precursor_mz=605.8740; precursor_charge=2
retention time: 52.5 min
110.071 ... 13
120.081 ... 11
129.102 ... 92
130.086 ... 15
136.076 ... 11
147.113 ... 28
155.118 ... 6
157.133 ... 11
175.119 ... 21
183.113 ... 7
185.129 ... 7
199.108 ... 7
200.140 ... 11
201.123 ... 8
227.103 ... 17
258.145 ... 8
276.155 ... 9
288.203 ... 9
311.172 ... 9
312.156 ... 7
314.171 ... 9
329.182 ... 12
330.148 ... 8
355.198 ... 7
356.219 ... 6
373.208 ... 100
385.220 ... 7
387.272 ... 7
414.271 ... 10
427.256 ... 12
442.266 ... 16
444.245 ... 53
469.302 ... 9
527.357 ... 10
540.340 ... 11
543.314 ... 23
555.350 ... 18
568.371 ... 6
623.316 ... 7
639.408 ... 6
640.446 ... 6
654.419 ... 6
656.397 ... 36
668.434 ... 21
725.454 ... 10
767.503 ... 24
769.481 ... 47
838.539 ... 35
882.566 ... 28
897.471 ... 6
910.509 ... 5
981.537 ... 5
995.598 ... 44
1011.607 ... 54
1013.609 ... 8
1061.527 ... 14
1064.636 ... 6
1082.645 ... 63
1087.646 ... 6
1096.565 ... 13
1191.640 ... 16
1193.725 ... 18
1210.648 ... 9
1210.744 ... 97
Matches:
1) KAEIILVAPEK (almost certain, 99%)
Modifications: none
Chemical formula: C56H99N13O16
Bond coverage: 10 of 10
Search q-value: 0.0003
Measured neutral mass: 1209.733 Da
What each peak is:
110.071 ... 13 <none>
120.081 ... 11 <none>
129.102 ... 92 <y1-H2O>
130.086 ... 15 <y1-NH3>
136.076 ... 11 <none>
147.113 ... 28 <y1>
155.118 ... 6 <none>
157.133 ... 11 <none>
175.119 ... 21 <none>
183.113 ... 7 <b2-NH3>
185.129 ... 7 <none>
199.108 ... 7 <internal PE-CO>
200.140 ... 11 <b2>
201.123 ... 8 <none>
227.103 ... 17 <internal PE>
258.145 ... 8 <y2-H2O>
276.155 ... 9 <y2>
288.203 ... 9 <none>
311.172 ... 9 <b3-H2O>
312.156 ... 7 <b3-NH3>
314.171 ... 9 <internal AEI>
329.182 ... 12 <b3>
330.148 ... 8 <none>
355.198 ... 7 <y3-H2O>
356.219 ... 6 <internal EII>
373.208 ... 100 <y3>
385.220 ... 7 <none>
387.272 ... 7 <none>
414.271 ... 10 <a4>
427.256 ... 12 <internal AEII>
442.266 ... 16 <b4>
444.245 ... 53 <y4>
469.302 ... 9 <internal EIIL>
527.357 ... 10 <a5>
540.340 ... 11 <none>
543.314 ... 23 <y5>
555.350 ... 18 <b5>
568.371 ... 6 <none>
623.316 ... 7 <none>
639.408 ... 6 <none>
640.446 ... 6 <none>
654.419 ... 6 <none>
656.397 ... 36 <y6>
668.434 ... 21 <b6>
725.454 ... 10 <none>
767.503 ... 24 <b7>
769.481 ... 47 <y7>
838.539 ... 35 <b8>
882.566 ... 28 <y8>
897.471 ... 6 <none>
910.509 ... 5 <none>
981.537 ... 5 <none>
995.598 ... 44 <none>
1011.607 ... 54 <y9>
1013.609 ... 8 <none>
1061.527 ... 14 <none>
1064.636 ... 6 <b10>
1082.645 ... 63 <y10>
1087.646 ... 6 <none>
1096.565 ... 13 <none>
1191.640 ... 16 <none>
1193.725 ... 18 <none>
1210.648 ... 9 <none>
1210.744 ... 97 <precursor>

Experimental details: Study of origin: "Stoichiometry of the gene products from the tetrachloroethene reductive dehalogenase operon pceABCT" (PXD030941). The enzyme used for digestion was trypsin. Spectra from Orbitrap Exploris 480.